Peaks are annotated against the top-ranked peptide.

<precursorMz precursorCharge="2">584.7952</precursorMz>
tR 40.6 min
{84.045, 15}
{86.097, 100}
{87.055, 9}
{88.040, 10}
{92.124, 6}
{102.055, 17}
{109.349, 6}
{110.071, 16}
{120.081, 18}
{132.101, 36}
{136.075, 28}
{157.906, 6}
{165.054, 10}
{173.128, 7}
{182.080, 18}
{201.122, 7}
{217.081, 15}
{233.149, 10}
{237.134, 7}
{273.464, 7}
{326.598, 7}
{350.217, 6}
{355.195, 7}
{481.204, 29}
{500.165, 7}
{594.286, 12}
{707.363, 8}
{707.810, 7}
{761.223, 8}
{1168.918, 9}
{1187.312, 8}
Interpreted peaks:
ion	m/z
y1	132.101
y2	233.149
b4	481.204
b5	594.286
b6	707.363
a1	88.040
a2	217.081
VH internal	237.134
VHL internal	350.217
imm E-H2O	84.045
imm L/I	86.097
imm N	87.055
imm E	102.055
imm H	110.071
Candidate: DEVHLLNDTL (prob. 99%)
Modifications: none
Theoretical neutral mass: 1167.5772 Da
Cleavages seen: 5 of 9
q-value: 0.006
From protein: A-kinase anchor protein 9 (AKAP9, Q99996)
Location: 3201-3210
Species: Homo sapiens
Neutral mass: 1167.576 Da

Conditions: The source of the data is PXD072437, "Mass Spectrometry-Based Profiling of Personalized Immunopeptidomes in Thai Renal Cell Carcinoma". The sample derives from Homo sapiens. Conditions of this sample: material: kidney tumour tissue; clinical group: renal cell carcinoma; extract: HLA class I immunopeptides (W6/32 immunoprecipitation); fraction: 4. No enzymatic digestion preceded the measurement of these peptides. The spectra were recorded on Q Exactive HF.